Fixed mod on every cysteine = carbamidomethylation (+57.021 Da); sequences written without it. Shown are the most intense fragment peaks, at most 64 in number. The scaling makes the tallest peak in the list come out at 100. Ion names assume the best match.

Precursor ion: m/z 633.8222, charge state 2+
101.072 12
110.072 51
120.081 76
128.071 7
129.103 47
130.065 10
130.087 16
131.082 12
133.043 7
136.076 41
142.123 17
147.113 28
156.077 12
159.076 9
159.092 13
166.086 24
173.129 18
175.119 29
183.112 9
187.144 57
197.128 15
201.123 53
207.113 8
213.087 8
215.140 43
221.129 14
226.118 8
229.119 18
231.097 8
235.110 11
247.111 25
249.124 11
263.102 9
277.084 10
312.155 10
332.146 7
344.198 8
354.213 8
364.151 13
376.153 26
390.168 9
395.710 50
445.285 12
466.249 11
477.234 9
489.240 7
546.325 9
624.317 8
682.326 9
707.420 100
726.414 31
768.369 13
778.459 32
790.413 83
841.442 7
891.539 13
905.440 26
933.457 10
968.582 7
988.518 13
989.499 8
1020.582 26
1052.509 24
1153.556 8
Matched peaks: 147.11 y1 | 546.33 y5 | 790.41 y7 | 395.71 y7²⁺ | 905.44 y8 | 1052.51 y9 | 1153.56 y10 | 215.14 b2 | 477.23 b4 | 129.10 y1-H2O | 130.09 y1-NH3 | 726.41 y7-CH4SO | 841.44 y8-CH4SO | 197.13 b2-H2O | 344.20 b3-H2O | 187.14 a2 | 364.15 TFD internal | 101.07 immonium Q | 120.08 immonium F
Interpretation: LTFDPM[+15.9949]TGQIK
How sure: 99%
Modified residues: oxidation on M6; Calculated monoisotopic mass: 1265.6326 Da; Error: -2.2 ppm; Protein match: Mediator of RNA polymerase II transcription subunit 26 (MED26, A0A8V1AK99); Position in protein: 519-529; Residues the ladder does not order: P5-M6, T7-I10

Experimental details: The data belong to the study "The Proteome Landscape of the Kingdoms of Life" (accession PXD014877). Recorded for this sample: organism: Gallus gallus; fraction: high-pH fraction 7. Cleaved with trypsin. Fragmentation by HCD; spectra measured on Q Exactive.